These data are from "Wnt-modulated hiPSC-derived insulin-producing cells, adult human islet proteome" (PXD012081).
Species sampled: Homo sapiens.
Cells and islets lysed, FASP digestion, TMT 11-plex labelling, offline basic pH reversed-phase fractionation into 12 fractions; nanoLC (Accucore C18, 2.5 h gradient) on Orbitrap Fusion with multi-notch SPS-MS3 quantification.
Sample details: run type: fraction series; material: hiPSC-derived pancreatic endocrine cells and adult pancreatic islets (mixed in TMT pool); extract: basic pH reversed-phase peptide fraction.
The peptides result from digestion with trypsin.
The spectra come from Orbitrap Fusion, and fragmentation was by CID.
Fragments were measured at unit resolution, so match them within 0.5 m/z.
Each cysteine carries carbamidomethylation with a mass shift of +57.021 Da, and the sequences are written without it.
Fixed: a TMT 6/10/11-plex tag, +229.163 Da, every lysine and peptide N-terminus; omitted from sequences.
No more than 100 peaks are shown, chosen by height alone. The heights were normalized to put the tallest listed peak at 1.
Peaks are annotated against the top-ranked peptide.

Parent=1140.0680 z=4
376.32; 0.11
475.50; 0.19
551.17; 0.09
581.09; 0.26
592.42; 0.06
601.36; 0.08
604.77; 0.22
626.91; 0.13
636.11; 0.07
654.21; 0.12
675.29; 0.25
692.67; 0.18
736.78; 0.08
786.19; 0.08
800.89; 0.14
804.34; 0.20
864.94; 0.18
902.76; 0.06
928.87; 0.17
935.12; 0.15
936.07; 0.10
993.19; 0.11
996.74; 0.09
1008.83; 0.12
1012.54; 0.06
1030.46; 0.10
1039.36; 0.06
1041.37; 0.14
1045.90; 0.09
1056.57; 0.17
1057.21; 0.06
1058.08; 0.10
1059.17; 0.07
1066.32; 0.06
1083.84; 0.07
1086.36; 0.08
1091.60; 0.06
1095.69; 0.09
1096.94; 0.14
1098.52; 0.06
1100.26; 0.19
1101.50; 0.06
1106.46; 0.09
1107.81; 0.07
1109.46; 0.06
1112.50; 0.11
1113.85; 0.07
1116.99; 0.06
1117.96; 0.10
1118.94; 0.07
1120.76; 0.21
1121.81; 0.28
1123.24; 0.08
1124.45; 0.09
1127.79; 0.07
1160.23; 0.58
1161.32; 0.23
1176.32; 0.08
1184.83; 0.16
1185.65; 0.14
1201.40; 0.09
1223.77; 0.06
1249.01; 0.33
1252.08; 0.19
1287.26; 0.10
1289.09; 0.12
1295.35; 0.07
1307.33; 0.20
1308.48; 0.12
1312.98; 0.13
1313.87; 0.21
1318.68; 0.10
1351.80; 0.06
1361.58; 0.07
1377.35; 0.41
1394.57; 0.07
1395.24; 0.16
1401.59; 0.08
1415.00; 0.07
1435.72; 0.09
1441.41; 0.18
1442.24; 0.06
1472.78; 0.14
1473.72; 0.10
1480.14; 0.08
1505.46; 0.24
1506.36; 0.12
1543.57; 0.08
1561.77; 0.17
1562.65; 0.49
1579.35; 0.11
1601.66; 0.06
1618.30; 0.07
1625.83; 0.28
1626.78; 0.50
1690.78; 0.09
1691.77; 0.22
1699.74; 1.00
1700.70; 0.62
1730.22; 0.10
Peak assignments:
376.32,y1
675.29,y4
804.34,y5
1160.23,y8
1307.33,y9
654.21,y9 2+
1435.72,y10
902.76,y13 2+
1287.26,y19 2+
1415.00,y21 2+
1100.26,b7
1201.40,b8
601.36,b8 2+
1401.59,b10
1472.78,b11
736.78,b11 2+
800.89,b12 2+
864.94,b13 2+
928.87,b14 2+
993.19,b15 2+
1057.21,b16 2+
1184.83,b18 2+
1249.01,b19 2+
1312.98,b20 2+
1377.35,b21 2+
1441.41,b22 2+
1505.46,b23 2+
1561.77,b24 2+
1625.83,b25 2+
1699.74,b26 2+
1626.78,y25-NH3 2+ or y25-H2O 2+
1161.32,y8 M+1
1308.48,y9 M+1
1473.72,b11 M+1
Suggested sequence: TQHEEFVTSLAQQQQQQQQQQQQLQM[Oxidation]PQMEAEVK
Certainty: high, 95%
Could also be: none in contention
Modifications: oxidation on M26 | Calculated mass: 4556.2430 Da | Intensity explained: 47% | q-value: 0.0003 | From protein: Calcium homeostasis endoplasmic reticulum protein (CHERP, Q8IWX8) | Residues: 319-352 | Precursor neutral mass: 4556.243 Da | Order taken from the database: T1-V7, S9-L10, P27-M29, A31-V33